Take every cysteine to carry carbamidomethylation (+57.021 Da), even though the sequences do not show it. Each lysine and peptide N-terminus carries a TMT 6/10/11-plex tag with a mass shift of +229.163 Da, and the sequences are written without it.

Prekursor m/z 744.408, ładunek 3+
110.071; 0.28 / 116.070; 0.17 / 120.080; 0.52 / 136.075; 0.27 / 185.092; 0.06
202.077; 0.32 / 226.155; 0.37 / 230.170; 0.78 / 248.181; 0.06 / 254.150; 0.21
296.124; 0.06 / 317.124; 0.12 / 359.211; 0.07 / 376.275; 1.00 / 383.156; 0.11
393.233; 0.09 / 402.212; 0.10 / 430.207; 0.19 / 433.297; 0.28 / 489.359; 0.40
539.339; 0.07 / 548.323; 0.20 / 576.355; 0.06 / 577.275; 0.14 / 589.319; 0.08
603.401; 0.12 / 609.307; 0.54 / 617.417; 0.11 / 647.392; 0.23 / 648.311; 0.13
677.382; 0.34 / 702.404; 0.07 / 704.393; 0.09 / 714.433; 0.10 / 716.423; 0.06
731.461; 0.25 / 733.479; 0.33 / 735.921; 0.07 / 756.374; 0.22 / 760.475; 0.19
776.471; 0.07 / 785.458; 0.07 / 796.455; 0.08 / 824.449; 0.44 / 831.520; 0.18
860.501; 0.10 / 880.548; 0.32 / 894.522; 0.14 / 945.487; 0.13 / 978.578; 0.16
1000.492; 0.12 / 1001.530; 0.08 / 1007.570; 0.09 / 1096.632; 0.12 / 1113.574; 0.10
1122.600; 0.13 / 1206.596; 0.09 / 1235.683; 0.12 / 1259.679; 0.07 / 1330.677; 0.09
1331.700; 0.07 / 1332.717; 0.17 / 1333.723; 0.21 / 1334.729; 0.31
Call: EELLATDFHGITVAEK [tentative, 60%]
Peak assignments: 376.275 = y1, 576.355 = y3, 776.471 = y5, 359.211 = b1, 785.458 = b5, 1001.530 = b7, 110.071 = immonium H, 120.080 = immonium F, 230.170 = intact tag

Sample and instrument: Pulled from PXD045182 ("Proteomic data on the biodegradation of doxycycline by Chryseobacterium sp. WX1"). Derived from Chryseobacterium sp. P567. Experimental condition: strain: WX1; material: cells; time: 24 h; medium: doxycycline degradation medium. The proteins underwent trypsin digestion. MS instrument: Orbitrap Exploris 480 | fragmentation: HCD.